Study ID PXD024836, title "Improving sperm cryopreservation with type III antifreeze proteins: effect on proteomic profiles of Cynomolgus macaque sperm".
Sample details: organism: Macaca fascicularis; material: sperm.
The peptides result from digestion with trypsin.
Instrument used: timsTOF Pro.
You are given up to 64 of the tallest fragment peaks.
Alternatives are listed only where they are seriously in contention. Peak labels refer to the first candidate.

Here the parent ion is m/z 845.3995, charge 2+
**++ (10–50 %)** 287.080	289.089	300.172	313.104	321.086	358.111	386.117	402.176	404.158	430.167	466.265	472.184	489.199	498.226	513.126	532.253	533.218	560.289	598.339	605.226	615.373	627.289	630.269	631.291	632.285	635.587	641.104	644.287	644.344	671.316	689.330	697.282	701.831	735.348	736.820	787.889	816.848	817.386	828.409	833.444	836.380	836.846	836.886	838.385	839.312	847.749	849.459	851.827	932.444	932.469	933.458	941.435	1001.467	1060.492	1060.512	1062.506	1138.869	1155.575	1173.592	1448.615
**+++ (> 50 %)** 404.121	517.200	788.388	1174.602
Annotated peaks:
386.117  b3-H2O
402.176  internal C(cam)QI
404.121  b3
517.200  b4
560.289  y4
671.316  y5-H2O
689.330  y5
787.889  y13^2+
788.388  y6
828.409  y7-NH3
836.380  precursor-H2O^2+
836.886  precursor-NH3^2+
932.469  y8
1001.467  b9
1060.512  y9
1155.575  y10-H2O
1173.592  y10
1174.602  y10 13C
Proposed peptide: DC(cam)QILQSGVEC(cam)RPK
Conf.: 99%
Elemental formula: C68H116N22O24S2; Calculated monoisotopic mass: 1688.7974 Da; Precursor mass error: -7.7 ppm; Cleavages seen: 8 of 13; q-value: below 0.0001; Neutral mass: 1688.784 Da